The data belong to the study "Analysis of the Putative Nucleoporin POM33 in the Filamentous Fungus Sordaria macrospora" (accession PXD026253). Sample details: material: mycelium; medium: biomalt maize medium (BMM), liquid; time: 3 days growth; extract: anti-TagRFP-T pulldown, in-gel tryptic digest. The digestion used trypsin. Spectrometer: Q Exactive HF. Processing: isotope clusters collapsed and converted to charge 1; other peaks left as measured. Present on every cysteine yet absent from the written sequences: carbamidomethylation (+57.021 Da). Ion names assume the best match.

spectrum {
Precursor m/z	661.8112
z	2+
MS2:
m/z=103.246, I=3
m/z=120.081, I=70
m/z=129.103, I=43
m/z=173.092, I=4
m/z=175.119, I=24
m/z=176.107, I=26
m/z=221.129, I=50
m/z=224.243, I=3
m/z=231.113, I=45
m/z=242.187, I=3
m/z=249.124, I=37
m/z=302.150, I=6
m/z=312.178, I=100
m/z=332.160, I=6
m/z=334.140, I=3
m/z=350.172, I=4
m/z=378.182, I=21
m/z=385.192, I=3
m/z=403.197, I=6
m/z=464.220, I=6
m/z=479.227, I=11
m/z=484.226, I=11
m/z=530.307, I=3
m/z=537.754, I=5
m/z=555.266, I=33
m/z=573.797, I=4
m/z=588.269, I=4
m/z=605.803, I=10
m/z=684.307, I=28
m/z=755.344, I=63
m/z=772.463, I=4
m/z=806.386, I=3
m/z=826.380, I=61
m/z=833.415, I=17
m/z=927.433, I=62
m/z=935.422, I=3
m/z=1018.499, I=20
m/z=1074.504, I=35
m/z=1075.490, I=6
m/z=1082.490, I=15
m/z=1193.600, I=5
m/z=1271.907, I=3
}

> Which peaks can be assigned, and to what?
312.18 y2+; 120.08 F immonium; 755.34 y7+; 927.43 y9+; 826.38 y8+; 221.13 a2+; 231.11 b2-H2O+; 249.12 b2+; 1074.50 y10+; 555.27 y5+; 684.31 y6+; 175.12 y1+; 378.18 y7++; 484.23 y4+; 479.23 b4-H2O+; 332.16 int TFT-H2O; 464.22 y9++; 537.75 y10++; 350.17 int TFT; 173.09 int TA; 588.27 y11++; 334.14 y6-NH3++

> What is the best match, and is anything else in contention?
FTFTAAEAGDHR
Reliability: 99%